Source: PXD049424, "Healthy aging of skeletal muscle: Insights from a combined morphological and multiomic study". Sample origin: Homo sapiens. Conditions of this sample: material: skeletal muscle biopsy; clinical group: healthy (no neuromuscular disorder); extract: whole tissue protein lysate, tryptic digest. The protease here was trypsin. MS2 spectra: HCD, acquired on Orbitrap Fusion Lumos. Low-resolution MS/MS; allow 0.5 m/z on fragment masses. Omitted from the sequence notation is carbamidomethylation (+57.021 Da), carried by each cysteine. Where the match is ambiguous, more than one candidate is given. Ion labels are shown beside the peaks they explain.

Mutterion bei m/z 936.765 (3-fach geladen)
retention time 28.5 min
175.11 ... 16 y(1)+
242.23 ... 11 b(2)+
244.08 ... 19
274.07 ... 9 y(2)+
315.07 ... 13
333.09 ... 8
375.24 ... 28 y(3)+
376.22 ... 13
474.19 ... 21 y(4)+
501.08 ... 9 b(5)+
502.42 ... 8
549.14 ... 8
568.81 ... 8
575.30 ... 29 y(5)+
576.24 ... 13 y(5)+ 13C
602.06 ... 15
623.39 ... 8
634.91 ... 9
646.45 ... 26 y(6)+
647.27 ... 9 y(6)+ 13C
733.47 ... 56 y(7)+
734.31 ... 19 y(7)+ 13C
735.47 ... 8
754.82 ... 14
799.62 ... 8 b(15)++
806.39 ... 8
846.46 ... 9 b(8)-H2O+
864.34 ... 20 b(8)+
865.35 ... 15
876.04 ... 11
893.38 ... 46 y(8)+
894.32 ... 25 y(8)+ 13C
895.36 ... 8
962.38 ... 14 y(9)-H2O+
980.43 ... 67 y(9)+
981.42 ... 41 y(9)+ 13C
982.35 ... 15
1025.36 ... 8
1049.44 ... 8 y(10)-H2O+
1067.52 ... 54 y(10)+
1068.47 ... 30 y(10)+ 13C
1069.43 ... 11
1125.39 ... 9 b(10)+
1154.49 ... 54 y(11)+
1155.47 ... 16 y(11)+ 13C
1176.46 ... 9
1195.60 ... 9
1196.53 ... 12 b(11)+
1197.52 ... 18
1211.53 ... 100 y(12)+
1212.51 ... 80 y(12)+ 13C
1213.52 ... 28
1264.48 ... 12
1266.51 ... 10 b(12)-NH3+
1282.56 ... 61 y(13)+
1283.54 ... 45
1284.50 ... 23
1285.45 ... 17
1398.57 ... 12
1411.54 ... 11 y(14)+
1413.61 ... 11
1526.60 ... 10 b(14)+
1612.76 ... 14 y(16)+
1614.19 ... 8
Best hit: LKDSGTYVCTASNEAGSSSCSATVTVR
P(correct): 99%
Formula: C112H186N34O46S2 | Explained intensity: 70% | Bond coverage: 19 of 26 | From protein: Titin (TTN, Q8WZ42) | Protein's organism: Homo sapiens | Stretches of unproven order: L1-K2, D3-G5, T6-V8, C9-T10, S12-N13